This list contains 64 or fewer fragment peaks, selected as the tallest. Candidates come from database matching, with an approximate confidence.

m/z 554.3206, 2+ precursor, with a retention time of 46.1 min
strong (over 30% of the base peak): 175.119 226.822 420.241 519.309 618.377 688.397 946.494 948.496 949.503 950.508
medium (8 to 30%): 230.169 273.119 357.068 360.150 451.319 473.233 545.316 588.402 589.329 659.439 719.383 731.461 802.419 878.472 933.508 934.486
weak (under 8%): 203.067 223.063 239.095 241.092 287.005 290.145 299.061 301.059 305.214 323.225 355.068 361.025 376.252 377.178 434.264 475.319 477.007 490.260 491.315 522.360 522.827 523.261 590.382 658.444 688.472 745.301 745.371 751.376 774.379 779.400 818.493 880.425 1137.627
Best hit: [TMTpro]-DVVLSDR
Assignment confidence: fairly high
Runners-up: [TMTpro]-DVVISDR (very low)
Monoisotopic mass: 1106.6256 Da; Explained intensity: 41%; Bond coverage: 6 of 6; Protein's organism: Bdellovibrio bacteriovorus; Measured neutral mass: 1106.627 Da; Order taken from the database: none
Peak assignments for the leading candidate: 175.119 y1; 203.067 internal SD; 273.119 y2-NH3; 290.145 y2; 305.214 whole tag; 360.150 y3-NH3; 377.178 y3; 420.241 b1; 473.233 y4-NH3; 490.260 y4; 491.315 a2; 519.309 b2; 545.316 precursor-H2O(2+); 589.329 y5; 590.382 a3; 618.377 b3; 688.397 y6; 731.461 b4; 818.493 b5

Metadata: The origin of the sample is Bdellovibrio bacteriovorus HD100. Sample conditions: strain: HD100 and K-12 MG1655; material: cell pellet; genotype: wild type; medium: Ca/HEPES buffer. The peptides result from digestion with trypsin. Analysis was carried out on Orbitrap Fusion Lumos.